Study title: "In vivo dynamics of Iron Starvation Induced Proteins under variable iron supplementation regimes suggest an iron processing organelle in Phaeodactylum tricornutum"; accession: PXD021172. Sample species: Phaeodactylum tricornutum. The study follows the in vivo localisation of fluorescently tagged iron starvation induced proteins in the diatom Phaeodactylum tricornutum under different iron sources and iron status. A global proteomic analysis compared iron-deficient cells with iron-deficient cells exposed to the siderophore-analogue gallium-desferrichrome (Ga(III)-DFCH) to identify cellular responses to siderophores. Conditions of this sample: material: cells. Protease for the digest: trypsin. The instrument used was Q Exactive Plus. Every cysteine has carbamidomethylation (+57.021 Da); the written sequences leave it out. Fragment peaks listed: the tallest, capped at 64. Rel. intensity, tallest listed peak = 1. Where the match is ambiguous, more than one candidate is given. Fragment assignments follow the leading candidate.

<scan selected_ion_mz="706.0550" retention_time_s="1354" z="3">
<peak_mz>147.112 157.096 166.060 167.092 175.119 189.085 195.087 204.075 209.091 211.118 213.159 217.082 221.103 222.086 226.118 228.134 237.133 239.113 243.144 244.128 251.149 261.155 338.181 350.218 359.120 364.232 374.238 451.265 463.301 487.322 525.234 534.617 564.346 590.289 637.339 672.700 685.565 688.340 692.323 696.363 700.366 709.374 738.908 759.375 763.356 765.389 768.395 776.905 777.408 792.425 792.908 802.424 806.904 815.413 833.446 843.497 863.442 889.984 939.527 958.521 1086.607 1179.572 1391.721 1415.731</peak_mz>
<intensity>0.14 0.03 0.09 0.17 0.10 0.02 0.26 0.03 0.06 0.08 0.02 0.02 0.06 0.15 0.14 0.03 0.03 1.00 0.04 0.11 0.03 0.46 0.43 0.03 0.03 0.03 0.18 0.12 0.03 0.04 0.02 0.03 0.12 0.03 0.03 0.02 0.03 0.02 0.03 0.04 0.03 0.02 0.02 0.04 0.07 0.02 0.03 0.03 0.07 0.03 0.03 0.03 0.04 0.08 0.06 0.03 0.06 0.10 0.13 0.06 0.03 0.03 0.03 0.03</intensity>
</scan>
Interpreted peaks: 147.112 (y1), 211.118 (a2), 213.159 (int VI), 221.103 (b2-H2O), 228.134 (int NL), 237.133 (int HV), 239.113 (b2), 243.144 (y2-H2O), 244.128 (y2-NH3), 251.149 (int LH), 261.155 (y2), 338.181 (b3), 350.218 (int HVI), 359.120 (int DEN), 364.232 (int ILH), 374.238 (y3), 451.265 (b4), 463.301 (int HVIL), 487.322 (y4), 564.346 (b5), 637.339 (b11++), 700.366 (p-NH3+++), 768.395 (y13-NH3++), 776.905 (y13++), 806.904 (b14-NH3++), 815.413 (b14++), 833.446 (y14++), 843.497 (y7), 863.442 (b15-NH3++), 889.984 (y15++), 939.527 (y16++), 958.521 (y8), 1086.607 (y9), 1415.731 (y12)
Best candidate: THVILHSNQKDENLLINK (0.99)
Formula: C92H154N28O29
Precursor mass error: -0.2 ppm
Matched intensity: 69%
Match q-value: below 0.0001
From protein: Calreticulin (PHATRDRAFT_41172, B7GDH4)
Protein's organism: Phaeodactylum tricornutum
Observed mass: 2115.143 Da
Order taken from the database: T1-H2, S7-Q9, E12-L14